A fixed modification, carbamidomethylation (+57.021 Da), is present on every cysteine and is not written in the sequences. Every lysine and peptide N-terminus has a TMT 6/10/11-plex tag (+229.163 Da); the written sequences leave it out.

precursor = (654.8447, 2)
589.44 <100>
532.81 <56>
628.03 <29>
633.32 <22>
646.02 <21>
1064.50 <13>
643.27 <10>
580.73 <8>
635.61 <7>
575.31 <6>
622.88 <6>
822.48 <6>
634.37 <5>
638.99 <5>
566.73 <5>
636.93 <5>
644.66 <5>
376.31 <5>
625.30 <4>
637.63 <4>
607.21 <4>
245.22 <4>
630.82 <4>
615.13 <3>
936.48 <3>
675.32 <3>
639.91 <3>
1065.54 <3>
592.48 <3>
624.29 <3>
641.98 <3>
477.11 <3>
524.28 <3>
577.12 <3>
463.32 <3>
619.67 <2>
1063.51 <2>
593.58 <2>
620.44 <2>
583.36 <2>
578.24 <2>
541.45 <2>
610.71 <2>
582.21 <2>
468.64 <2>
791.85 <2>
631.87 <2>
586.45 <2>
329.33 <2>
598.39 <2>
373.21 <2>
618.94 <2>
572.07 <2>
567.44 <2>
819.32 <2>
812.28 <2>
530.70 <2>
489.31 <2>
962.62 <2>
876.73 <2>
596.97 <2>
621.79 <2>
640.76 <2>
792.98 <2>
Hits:
#1 VEGCFNQLL | 75%
Neutral mass: 1307.675 Da
Assignments: 646.02 -> prec-H2O^2, 1064.50 -> b7, 822.48 -> b5, 245.22 -> y2, 936.48 -> b6, 675.32 -> b4, 1065.54 -> b7 13C

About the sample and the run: Sample from Homo sapiens. BALF supernatant filtered, concentrated, albumin/IgG depleted, acetone precipitated, FASP trypsin digestion, TMT 10-plex labelling, pooled, C18 StageTip high-pH fractionation (10 fractions); nanoLC C18, Orbitrap Fusion Lumos, positive DDA SPS-MS3. The digestion used trypsin. Instrument = Orbitrap Fusion Lumos; fragmentation = CID. Expect fragment mass errors of up to 0.5 m/z.